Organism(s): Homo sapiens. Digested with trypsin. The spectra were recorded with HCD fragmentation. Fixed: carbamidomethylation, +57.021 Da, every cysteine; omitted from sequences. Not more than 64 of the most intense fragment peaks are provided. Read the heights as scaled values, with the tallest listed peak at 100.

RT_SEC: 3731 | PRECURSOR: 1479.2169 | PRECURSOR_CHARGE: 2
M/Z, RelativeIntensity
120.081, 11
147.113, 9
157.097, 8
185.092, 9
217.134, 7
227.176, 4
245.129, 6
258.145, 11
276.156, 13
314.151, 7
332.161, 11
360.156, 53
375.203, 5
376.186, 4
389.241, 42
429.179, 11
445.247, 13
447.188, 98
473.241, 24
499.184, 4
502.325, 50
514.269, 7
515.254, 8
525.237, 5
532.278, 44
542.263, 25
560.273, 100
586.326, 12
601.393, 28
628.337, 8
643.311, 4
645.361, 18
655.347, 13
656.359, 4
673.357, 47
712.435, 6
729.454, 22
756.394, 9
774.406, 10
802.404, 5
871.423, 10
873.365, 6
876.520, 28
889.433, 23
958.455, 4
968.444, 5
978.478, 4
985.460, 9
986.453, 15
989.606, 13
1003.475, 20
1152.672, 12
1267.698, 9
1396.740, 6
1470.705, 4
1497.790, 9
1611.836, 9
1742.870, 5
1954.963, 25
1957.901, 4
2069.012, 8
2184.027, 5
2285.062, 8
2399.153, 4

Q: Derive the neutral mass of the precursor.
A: 2956.419 Da, i.e. (m/z − 1.00728) × 2.

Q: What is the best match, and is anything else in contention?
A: SPFDIITDNPDMNTEDYLFQVILEK
Estimated confidence: high, 99%

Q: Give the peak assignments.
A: y1 +K 147.113, y2 +E 276.156, y3 +L 389.241, y4 +I 502.325, y5 +V 601.393, y6 +Q 729.454, y7 +F 876.520, y8 +L 989.606, y9 +Y 1152.672, y10 +D 1267.698, y11 +E 1396.740, y12 +T 1497.790, y13 +N 1611.836, y14 +M 1742.870, y16 +PD 1954.963, y17 +N 2069.012, y18 +D 2184.027, y19 +T 2285.062, b2 +SP 185.092, b3 +F 332.161, b4 +D 447.188, b5 +I 560.273, b6 +I 673.357, b7 +T 774.406, b8 +D 889.433, b9 +N 1003.475, y2-H2O 258.145, b3-H2O 314.151, b4-H2O 429.179, b5-H2O 542.263, b6-H2O 655.347, b7-H2O 756.394, b8-H2O 871.423, b9-H2O 985.460, b9-NH3 986.453, a2 157.097, a5 532.278, a6 645.361, precursor-NH3²⁺ 1470.705, int PF-CO 217.134, int II 227.176, int PF 245.129, int PFD 360.156, int FQV 375.203, int FDI 376.186, int PFDI 473.241, int PFDII 586.326, imm(F) 120.081

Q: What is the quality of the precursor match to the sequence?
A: Against the calculated m/z of 1479.2099, the error is +4.7 ppm.